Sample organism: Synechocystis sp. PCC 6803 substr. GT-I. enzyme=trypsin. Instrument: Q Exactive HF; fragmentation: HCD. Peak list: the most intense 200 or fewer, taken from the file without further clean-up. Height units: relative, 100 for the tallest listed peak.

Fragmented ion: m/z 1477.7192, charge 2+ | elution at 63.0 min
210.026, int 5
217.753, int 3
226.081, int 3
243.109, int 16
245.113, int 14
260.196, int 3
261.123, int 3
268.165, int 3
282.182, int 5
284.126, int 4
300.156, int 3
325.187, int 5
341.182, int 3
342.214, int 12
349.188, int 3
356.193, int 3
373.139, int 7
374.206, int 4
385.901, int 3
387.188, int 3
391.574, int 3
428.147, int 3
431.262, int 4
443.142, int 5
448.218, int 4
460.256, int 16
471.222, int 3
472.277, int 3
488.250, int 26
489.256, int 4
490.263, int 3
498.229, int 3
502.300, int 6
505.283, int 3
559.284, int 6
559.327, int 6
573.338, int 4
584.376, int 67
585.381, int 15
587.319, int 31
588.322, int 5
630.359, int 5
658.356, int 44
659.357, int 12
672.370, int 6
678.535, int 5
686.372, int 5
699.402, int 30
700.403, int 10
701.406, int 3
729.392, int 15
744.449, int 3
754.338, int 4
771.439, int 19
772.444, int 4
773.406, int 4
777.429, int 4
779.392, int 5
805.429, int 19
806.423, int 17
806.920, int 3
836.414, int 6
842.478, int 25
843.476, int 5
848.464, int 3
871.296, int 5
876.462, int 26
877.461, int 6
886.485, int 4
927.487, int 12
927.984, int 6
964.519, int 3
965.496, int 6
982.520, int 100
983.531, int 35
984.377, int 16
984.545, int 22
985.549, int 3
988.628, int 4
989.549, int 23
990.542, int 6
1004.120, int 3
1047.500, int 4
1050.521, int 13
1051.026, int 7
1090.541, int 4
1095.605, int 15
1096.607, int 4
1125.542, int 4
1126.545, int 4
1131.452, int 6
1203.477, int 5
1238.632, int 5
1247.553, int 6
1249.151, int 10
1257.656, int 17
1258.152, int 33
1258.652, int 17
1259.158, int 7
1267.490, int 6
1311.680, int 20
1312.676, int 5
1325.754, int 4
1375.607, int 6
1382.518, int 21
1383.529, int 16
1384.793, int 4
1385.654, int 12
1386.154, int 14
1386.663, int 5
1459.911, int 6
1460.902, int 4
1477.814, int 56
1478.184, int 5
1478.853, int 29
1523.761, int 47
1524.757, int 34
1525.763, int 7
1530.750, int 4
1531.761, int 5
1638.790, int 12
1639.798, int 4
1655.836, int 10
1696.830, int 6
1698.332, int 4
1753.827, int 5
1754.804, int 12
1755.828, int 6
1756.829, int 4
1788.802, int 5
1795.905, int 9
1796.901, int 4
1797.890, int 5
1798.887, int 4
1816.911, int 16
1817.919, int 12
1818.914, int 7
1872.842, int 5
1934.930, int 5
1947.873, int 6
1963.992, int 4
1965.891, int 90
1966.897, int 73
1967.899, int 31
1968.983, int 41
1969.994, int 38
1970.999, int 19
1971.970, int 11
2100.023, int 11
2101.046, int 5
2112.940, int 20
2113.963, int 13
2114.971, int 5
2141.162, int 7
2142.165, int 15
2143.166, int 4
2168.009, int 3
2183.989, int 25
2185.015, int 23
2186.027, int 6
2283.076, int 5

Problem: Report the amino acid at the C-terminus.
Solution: Lysine (K).

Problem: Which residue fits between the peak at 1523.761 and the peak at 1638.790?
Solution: The observed gap, 115.029, agrees with the residue mass of aspartate (D), 115.027.

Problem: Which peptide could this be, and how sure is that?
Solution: AIPLGGYVAFPDDDPDSEIPADDPNLLK [99%]

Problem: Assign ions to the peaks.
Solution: 260.196 [y2+], 268.165 [internal-PLG], 282.182 [b3+], 284.126 [internal-PAD], 325.187 [internal-PNL], 443.142 [internal-PDDD], 488.250 [internal-PLGGY], 489.256 [internal-PLGGY isotope], 490.263 [internal-PLGGY 2nd isotope], 584.376 [y5+], 585.381 [y5+ isotope], 587.319 [internal-PLGGYV], 588.322 [internal-PLGGYV isotope], 672.370 [b7+], 699.402 [y6+], 700.403 [y6+ isotope], 701.406 [y6+ 2nd isotope], 771.439 [b8+], 772.444 [b8+ isotope], 842.478 [b9+], 843.476 [b9+ isotope], 964.519 [y9-H2O+], 965.496 [y9-NH3+], 982.520 [y9+], 983.531 [y9+ isotope], 989.549 [b10+], 1095.605 [y10+], 1096.607 [y10+ isotope], 1311.680 [y12+], 1312.676 [y12+ isotope], 1385.654 [y26++], 1386.154 [y26++ isotope], 1386.663 [y26++ 2nd isotope], 1523.761 [y14+], 1524.757 [y14+ isotope], 1525.763 [y14+ 2nd isotope], 1638.790 [y15+], 1639.798 [y15+ isotope], 1753.827 [y16+], 1947.873 [y18-H2O+], 1965.891 [y18+], 1966.897 [y18+ isotope], 1967.899 [y18+ 2nd isotope], 2112.940 [y19+], 2183.989 [y20+], 2283.076 [y21+]

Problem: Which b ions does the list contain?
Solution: b3, b7, b8, b9 and b10.